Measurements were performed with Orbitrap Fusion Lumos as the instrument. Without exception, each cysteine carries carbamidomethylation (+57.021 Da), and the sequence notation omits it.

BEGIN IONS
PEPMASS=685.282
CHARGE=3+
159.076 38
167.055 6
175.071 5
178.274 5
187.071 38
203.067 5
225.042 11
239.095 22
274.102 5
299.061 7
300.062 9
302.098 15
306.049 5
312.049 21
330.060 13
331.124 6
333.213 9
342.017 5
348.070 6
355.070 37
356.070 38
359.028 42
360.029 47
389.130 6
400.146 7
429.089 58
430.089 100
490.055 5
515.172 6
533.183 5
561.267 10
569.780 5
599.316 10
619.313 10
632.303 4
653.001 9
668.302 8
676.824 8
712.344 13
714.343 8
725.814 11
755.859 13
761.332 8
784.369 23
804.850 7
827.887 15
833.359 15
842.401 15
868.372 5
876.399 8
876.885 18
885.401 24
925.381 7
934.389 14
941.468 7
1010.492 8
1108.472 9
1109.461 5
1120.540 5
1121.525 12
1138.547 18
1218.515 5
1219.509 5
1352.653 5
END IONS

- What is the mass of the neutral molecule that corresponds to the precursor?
  It is 2052.824 Da, since (m/z − 1.00728) × 3 gives that value.

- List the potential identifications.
  GEDSGSADVQS[Phospho]VQDHESVK
ID confidence: confident

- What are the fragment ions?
  y3 at 333.213 | y5 at 599.316 | y6 at 714.343 | y7 at 842.401 | y8 at 941.468 | y9 at 1108.472 | y11^2+ at 668.302 | y12^2+ at 725.814 | y13^2+ at 761.332 | y14^2+ at 804.850 | y15^2+ at 833.359 | y17^2+ at 934.389 | b2 at 187.071 | b3 at 302.098 | b4 at 389.130 | b6 at 533.183 | y9-H3PO4 at 1010.492 | y10-H3PO4 at 1138.547 | y10-H2O at 1218.515 | y10-NH3 at 1219.509 | y10-H3PO4^2+ at 569.780 | y11-H3PO4^2+ at 619.313 | y12-H3PO4 at 1352.653 | y12-H3PO4^2+ at 676.824 | y13-H3PO4^2+ at 712.344 | y14-H3PO4^2+ at 755.859 | y15-H3PO4^2+ at 784.369 | y16-H3PO4^2+ at 827.887 | y17-H3PO4^2+ at 885.401 | y17-H2O^2+ at 925.381 | b6-H2O at 515.172 | a2 at 159.076 | a3 at 274.102 | internal-DS-CO at 175.071 | internal-DS at 203.067 | internal-GSAD at 331.124 | y9 isotope at 1109.461

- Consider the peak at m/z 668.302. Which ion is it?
  Ion y11^2+ is the peak at m/z 668.302: the last 11 residues (VQSVQDHESVK), charge 2+.

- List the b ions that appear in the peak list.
  b2, b3, b4 and b6.

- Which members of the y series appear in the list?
  y3, y5, y6, y7, y8, y9, y11, y12, y13, y14, y15 and y17.